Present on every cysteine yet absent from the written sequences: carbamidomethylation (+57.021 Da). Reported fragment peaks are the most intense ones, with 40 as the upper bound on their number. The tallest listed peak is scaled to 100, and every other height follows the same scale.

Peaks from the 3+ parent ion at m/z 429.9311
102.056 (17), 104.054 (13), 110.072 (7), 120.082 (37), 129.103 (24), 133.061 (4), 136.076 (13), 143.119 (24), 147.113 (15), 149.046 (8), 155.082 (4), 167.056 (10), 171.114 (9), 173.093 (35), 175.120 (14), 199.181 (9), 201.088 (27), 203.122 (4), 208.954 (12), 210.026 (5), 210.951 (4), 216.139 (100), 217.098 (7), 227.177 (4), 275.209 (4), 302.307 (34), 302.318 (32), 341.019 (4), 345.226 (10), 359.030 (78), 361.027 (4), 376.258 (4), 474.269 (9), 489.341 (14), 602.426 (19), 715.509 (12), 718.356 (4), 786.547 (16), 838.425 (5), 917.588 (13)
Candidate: AEAVMAILLTKK
Estimated probability: 99%
Elemental formula: C58H106N14O16S
Error: +6.4 ppm
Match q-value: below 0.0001
Protein: Fatty acid synthase (FASN, A0ABI0NT64)
Protein positions: 236-247
Peak identities:
102.056 17 imm E
104.054 13 imm M
110.072 7 unknown
120.082 37 unknown
129.103 24 y(1)-H2O
133.061 4 unknown
136.076 13 unknown
143.119 24 unknown
147.113 15 y(1)
149.046 8 unknown
155.082 4 unknown
167.056 10 unknown
171.114 9 unknown
173.093 35 a(2)
175.120 14 unknown
199.181 9 unknown
201.088 27 b(2)
203.122 4 unknown
208.954 12 unknown
210.026 5 unknown
210.951 4 unknown
216.139 100 unknown
217.098 7 unknown
227.177 4 unknown
275.209 4 y(2)
302.307 34 unknown
302.318 32 unknown
341.019 4 unknown
345.226 10 unknown
359.030 78 unknown
361.027 4 unknown
376.258 4 y(3)
474.269 9 unknown
489.341 14 y(4)
602.426 19 y(5)
715.509 12 y(6)
718.356 4 unknown
786.547 16 y(7)
838.425 5 unknown
917.588 13 y(8)

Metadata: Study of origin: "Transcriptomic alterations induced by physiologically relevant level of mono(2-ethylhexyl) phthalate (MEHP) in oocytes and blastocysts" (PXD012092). The analysed material came from Bos taurus. Sample conditions: material: in vitro matured oocytes (pool of 200). The sample was digested using trypsin. MS instrument: Q Exactive.